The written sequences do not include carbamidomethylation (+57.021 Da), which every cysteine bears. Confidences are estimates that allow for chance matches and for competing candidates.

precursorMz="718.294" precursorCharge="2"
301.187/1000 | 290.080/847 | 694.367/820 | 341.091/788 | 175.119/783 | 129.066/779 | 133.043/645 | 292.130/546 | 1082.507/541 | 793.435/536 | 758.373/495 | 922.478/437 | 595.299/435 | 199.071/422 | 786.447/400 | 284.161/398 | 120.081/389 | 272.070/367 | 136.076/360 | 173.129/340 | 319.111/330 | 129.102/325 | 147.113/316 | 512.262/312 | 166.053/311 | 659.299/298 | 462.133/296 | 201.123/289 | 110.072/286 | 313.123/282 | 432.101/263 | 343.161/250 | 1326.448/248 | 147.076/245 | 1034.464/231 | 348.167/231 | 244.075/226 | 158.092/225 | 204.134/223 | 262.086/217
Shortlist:
1. ECCEVVM(+15.99)FW(+3.99)R - fairly high
Modifications: oxidation on M7 and oxidation to kynurenine on W9; Chemical formula: C60H90N16O19S3; Monoisotopic mass: 1434.5730 Da; Explained intensity: 47%; Bonds covered: 5 of 9; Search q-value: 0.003; Precursor neutral mass: 1434.573 Da; Residues the ladder does not order: E1-C2, C3-V5, F8-W9
Marked peaks: 175.119 [y1], 512.262 [y3], 659.299 [y4], 758.373 [y5], 290.080 [b2], 158.092 [y1-17], 348.167 [y2-17], 595.299 [y4-64], 694.367 [y5-64], 793.435 [y6-64], 922.478 [y7-64], 1082.507 [y8-64], 272.070 [b2-18], 432.101 [b3-18], 262.086 [a2], 120.081 [imm(F)], 133.043 [imm(C(cam))]

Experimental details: Species in the dataset: Spodoptera frugiperda and Trichoplusia ni. Experimental condition: strain: Sf21; material: cells; extract: tryptic peptides, high pH reversed-phase prefractionated; method: MaxQuant Andromeda peak list, HCD FTMS. Proteins were digested with trypsin. Peaks come from MaxQuant's processed lists, in which most multiply charged fragments are given as 1+.